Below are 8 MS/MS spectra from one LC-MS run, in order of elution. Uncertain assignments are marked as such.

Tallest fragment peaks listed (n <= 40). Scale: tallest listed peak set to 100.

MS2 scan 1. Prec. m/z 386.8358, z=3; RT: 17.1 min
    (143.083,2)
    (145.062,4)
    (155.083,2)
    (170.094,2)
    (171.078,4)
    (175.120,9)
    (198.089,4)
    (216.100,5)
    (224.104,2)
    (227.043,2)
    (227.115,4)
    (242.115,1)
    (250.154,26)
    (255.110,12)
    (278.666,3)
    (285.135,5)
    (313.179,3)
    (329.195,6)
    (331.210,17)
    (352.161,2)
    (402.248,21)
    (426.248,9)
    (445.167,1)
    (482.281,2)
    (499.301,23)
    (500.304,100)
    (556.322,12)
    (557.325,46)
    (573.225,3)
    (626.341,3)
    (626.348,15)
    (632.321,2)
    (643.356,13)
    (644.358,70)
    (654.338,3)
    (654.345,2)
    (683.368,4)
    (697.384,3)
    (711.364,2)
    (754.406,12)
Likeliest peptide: FHC[Carbamidomethyl]QC[Carbamidomethyl]PPGR - 0.90
Chemical formula: C48H71N17O13S2 | Monoisotopic mass: 1157.4859 Da | Error: -0.3 ppm | Precursor neutral mass: 1157.486 Da | Stretches of unproven order: F1-H2, P7-G8
Peak annotations: 175.12 y1; 329.20 y3; 426.25 y4; 285.14 b2; 445.17 b3; 573.23 b4
Probably mixed in: GASGPAGVR (2+, m/z 386.21): 216.10 b3; 331.21 y3; 402.25 y4; 499.30 y5; 556.32 y6; 643.36 y7

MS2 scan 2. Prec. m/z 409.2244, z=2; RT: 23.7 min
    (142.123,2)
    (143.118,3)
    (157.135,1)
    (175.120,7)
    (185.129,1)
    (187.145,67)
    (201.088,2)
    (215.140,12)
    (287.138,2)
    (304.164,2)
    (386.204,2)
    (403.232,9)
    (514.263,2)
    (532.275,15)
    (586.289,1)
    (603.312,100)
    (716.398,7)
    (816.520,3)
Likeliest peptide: TLAEVER - 0.99
Chemical formula: C34H60N10O13 | Monoisotopic mass: 816.4341 Da | Error: +0.1 ppm | Precursor neutral mass: 816.434 Da | Stretches of unproven order: none
Peak annotations: 175.12 y1; 304.16 y2; 403.23 y3; 532.28 y4; 603.31 y5; 716.40 y6; 215.14 b2; 287.14 y2-NH3; 386.20 y3-NH3; 514.26 y4-H2O; 586.29 y5-NH3; 187.15 a2; 157.14 int. LA-CO; 185.13 int. LA; 201.09 int. AE

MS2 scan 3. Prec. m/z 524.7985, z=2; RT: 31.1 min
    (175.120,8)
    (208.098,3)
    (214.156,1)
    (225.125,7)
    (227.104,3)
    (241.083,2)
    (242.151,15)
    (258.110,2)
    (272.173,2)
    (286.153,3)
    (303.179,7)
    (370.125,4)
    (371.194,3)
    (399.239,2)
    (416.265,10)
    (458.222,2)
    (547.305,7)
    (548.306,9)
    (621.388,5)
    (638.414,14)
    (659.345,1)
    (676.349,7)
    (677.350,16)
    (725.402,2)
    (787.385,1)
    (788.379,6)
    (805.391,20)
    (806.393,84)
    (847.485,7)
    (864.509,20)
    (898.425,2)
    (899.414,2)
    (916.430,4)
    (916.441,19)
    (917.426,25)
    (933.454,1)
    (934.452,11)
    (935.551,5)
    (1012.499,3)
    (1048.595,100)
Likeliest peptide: [Acetyl]-AAPEPLRPR - 0.90
Chemical formula: C46H77N15O13 | Monoisotopic mass: 1047.5825 Da | Error: -0.1 ppm | Precursor neutral mass: 1047.582 Da | Stretches of unproven order: P3-E4, P5-R7
Peak annotations: 175.12 y1; 272.17 y2; 638.41 y5; 864.51 y7; 935.55 y8; 621.39 y5-NH3; 847.49 y7-NH3; 1048.60 precursor
Probably mixed in: LQEEMLQR (2+, m/z 523.77): 242.15 b2; 303.18 y2; 371.19 b3; 416.27 y3; 547.31 y4; 676.35 y5; 805.39 y6; 933.45 y7

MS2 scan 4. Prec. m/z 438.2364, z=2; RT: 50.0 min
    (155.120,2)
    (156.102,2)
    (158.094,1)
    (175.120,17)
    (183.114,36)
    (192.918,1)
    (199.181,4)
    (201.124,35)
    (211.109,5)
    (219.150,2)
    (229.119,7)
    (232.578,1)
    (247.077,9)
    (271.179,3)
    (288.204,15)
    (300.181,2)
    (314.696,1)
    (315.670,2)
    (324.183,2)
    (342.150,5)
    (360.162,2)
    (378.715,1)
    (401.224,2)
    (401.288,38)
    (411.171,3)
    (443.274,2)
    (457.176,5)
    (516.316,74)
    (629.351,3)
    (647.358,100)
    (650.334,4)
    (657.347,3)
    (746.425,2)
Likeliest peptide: EVMDLLR - 0.99
Chemical formula: C37H66N10O12S | Monoisotopic mass: 874.4582 Da | Error: +0.0 ppm | Precursor neutral mass: 874.458 Da | Stretches of unproven order: none
Peak annotations: 175.12 y1; 288.20 y2; 401.29 y3; 516.32 y4; 647.36 y5; 324.18 y5(2+); 746.43 y6; 229.12 b2; 360.16 b3; 158.09 y1-NH3; 271.18 y2-NH3; 629.35 y5-H2O; 315.67 y5-NH3(2+); 211.11 b2-H2O; 342.15 b3-H2O; 457.18 b4-H2O; 201.12 a2; 247.08 int. MD

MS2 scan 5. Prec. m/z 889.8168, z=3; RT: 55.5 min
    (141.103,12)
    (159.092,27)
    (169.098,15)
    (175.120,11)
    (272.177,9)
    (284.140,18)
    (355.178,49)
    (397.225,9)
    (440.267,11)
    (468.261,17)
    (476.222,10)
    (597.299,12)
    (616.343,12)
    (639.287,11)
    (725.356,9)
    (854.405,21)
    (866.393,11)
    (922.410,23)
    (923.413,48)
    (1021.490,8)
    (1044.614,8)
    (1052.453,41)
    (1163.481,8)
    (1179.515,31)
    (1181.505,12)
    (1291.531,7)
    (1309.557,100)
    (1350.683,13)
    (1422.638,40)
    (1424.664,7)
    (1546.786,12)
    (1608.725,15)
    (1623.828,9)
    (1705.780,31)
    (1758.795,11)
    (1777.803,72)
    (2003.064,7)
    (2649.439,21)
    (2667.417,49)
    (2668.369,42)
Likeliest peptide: TLLAEHHITNLGWHTLTLPSSGLR - 0.60; or other - 0.40
Precursor neutral mass: 2666.429 Da
Peak annotations: 175.12 y1; 616.34 y6; 1044.61 y10; 2003.06 y18; 1623.83 b14; 159.09 imm(W)
Probably mixed in: APWIEQEGPEYWDR (2+, m/z 888.40): 169.10 b2; 355.18 b3; 468.26 b4; 639.29 y4; 854.41 b7; 922.41 y7; 1179.52 y9

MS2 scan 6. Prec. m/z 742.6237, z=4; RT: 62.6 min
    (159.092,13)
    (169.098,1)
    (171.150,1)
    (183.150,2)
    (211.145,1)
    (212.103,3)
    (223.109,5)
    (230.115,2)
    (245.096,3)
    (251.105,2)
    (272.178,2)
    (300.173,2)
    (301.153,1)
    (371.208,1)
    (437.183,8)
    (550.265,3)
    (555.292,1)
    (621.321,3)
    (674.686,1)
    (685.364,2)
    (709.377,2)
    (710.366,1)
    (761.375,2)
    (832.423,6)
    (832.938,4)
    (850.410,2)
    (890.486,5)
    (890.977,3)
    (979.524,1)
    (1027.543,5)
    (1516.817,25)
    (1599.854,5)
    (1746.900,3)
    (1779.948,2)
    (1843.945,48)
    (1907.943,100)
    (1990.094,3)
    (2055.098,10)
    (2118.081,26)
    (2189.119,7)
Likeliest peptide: SYWLASAAPLPM[Oxidation]M[Oxidation]PLSEEAIRPYVSR - 0.90
Chemical formula: C134H207N33O39S2 | Monoisotopic mass: 2966.4670 Da | Error: -0.5 ppm | Precursor neutral mass: 2966.466 Da | Stretches of unproven order: S1-Y2, A5-A7, P9-L10, P11-M12, P14-R26
Peak annotations: 1516.82 y13; 832.42 y14(2+); 555.29 y14(3+); 1907.94 y16; 2118.08 y18; 2189.12 y19; 251.11 b2; 437.18 b3; 550.27 b4; 850.41 b8; 1599.85 y14-CH4SO; 1746.90 y15-CH4SO; 1843.95 y16-CH4SO; 223.11 a2; 169.10 int. AP; 183.15 int. PL-CO; 211.15 int. PL; 212.10 int. ASA-H2O; 230.12 int. ASA; 245.10 int. PM[Oxidation]; 272.18 int. WL-CO; 300.17 int. WL; 301.15 int. ASAA; 371.21 int. WLA; 159.09 imm(W)

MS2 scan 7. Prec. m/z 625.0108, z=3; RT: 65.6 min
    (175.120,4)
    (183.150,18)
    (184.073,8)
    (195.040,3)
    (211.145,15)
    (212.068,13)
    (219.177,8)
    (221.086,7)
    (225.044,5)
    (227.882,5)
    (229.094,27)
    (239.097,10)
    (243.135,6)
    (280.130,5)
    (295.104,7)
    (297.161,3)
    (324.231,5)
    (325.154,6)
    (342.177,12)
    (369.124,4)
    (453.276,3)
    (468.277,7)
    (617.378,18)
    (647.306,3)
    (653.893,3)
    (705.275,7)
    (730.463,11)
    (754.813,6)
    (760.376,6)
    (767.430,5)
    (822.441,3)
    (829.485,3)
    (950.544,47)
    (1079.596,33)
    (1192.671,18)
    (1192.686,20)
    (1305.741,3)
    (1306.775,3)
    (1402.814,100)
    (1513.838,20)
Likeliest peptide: NNLEPILEGYISNLRK - 0.99
Chemical formula: C83H137N23O26 | Monoisotopic mass: 1872.0105 Da | Error: +0.0 ppm | Precursor neutral mass: 1872.011 Da | Stretches of unproven order: G9-Y10, S12-K16
Peak annotations: 617.38 y5; 730.46 y6; 950.54 y8; 1079.60 y9; 1192.67 y10; 1305.74 y11; 1402.81 y12; 229.09 b2; 342.18 b3; 1513.84 y13-H2O; 212.07 b2-NH3; 325.15 b3-NH3; 183.15 int. PI-CO; 211.15 int. PI; 243.14 int. LE; 324.23 int. PIL; 453.28 int. LEPI

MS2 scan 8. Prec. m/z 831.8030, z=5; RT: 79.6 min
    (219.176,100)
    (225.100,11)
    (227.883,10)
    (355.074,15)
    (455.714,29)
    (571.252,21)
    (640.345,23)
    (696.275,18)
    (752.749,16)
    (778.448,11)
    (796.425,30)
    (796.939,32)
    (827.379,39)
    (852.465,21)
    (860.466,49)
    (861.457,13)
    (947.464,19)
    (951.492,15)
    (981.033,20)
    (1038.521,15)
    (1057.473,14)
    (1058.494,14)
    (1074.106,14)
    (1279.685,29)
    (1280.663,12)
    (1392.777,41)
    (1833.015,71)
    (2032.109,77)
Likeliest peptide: HSLEC[Carbamidomethyl]SLTETESNYC[Carbamidomethyl]AQLAQIQAQIGALEEQLHQVR - 0.90
Chemical formula: C174H280N52O62S2 | Monoisotopic mass: 4153.9797 Da | Error: -0.3 ppm | Precursor neutral mass: 4153.979 Da | Stretches of unproven order: H1-S2, L3-L7, T8-E9, T10-L18, Q22-Q24, G26-R36
Peak annotations: 1279.69 y11; 640.35 y11(2+); 1392.78 y12; 860.47 y15(2+); 1833.02 y16; 981.03 y17(2+); 2032.11 y18; 225.10 b2; 827.38 b7; 1057.47 b9; 696.28 b6-H2O; 455.71 b8-H2O(2+)

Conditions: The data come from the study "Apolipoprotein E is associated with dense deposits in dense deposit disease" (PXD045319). Species sampled: Homo sapiens. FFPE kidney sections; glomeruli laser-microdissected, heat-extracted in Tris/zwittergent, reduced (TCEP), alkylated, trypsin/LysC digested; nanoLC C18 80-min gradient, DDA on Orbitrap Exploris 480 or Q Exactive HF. The digesting enzyme was trypsin.